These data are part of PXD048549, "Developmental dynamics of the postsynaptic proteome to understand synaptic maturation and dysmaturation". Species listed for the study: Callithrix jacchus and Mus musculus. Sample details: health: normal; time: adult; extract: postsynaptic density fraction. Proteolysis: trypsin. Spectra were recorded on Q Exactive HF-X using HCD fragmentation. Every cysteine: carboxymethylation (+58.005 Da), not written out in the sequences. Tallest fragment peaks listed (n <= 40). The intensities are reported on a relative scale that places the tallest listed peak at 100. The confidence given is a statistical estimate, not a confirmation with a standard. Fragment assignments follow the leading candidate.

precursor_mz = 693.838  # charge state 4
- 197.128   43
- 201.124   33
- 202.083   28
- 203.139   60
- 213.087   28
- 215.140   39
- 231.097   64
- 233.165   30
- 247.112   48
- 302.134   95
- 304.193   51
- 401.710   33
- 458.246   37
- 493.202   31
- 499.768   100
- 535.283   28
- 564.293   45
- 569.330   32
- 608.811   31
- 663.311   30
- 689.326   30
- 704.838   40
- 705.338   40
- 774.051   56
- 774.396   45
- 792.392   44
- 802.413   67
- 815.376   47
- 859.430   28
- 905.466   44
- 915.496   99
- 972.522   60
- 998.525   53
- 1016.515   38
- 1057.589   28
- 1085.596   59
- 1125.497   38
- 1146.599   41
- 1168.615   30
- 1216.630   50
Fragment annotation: no ion series assigned
Shortlist: not identified